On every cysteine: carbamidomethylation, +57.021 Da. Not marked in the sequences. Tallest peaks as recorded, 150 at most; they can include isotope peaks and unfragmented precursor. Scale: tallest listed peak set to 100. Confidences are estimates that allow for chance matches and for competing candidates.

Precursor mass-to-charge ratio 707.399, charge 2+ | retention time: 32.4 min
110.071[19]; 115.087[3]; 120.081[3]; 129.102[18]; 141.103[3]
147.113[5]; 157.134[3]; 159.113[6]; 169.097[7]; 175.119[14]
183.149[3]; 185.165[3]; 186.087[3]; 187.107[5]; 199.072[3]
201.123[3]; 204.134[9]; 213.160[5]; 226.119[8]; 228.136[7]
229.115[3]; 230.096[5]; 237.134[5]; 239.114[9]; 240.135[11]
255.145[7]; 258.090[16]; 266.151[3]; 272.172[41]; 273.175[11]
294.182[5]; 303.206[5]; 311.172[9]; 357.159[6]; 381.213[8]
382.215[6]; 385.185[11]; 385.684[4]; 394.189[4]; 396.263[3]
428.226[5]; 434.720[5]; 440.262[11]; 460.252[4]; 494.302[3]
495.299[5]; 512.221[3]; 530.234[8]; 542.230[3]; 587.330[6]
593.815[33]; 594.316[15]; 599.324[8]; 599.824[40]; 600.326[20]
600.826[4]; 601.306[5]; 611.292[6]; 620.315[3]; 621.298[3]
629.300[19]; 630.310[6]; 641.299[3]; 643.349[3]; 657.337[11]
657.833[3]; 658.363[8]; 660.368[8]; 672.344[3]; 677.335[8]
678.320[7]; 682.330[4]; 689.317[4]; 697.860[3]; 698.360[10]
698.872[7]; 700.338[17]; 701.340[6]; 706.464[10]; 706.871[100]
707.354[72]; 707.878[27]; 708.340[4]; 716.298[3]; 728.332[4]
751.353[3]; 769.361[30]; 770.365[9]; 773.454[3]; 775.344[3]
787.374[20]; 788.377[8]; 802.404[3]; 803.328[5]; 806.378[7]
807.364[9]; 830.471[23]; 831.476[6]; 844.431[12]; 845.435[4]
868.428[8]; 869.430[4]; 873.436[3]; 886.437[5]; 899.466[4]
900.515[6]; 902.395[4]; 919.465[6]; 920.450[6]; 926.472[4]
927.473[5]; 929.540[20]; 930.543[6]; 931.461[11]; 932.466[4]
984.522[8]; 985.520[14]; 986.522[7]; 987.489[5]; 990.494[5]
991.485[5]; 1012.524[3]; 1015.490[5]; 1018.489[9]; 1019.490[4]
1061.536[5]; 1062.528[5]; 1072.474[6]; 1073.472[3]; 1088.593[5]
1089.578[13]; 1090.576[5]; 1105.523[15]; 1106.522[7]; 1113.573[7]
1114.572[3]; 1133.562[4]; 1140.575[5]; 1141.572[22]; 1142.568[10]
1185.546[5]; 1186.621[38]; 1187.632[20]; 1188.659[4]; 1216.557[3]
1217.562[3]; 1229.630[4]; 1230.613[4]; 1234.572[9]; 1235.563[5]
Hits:
* KVPCVGLSIGVER (very high)
Elemental formula: C61H108N18O18S
Calculated monoisotopic mass: 1412.7810 Da
Matched intensity: 16%
Bonds covered: 9 of 12
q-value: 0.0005
Precursor neutral mass: 1412.783 Da
Residues the ladder does not order: S8-I9, G10-E12
Ions assigned: 175.12 -> y1, 460.25 -> y4, 660.37 -> y6, 773.45 -> y7, 830.47 -> y8, 929.54 -> y9, 1089.58 -> y10, 1186.62 -> y11, 593.82 -> y11 2+, 643.35 -> y12 2+, 594.32 -> y11 2+ iso1, 831.48 -> y8 iso1, 930.54 -> y9 iso1, 1090.58 -> y10 iso1, 1187.63 -> y11 iso1
Further peaks fit a co-eluting peptide: HTFSGVASVESSSGEAFHVGK (3+, m/z 707.33): 147.11 -> y1, 204.13 -> y2, 239.11 -> b2, 440.26 -> y4, 530.23 -> b5, 587.33 -> y5, 629.30 -> b6, 658.36 -> y6, 700.34 -> b7, 787.37 -> b8, 844.43 -> y8, 886.44 -> b9, 931.46 -> y9, 1015.49 -> b10, 1018.49 -> y10, 1105.52 -> y11, 1234.57 -> y12

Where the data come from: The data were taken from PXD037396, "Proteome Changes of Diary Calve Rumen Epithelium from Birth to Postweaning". Source organism: Bos taurus. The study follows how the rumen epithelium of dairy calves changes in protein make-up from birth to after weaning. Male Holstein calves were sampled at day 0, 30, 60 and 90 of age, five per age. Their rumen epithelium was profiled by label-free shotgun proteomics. Sample conditions: strain: Holstein; material: rumen epithelium. Proteins were cut into peptides with trypsin. These are HCD spectra acquired on Q Exactive HF.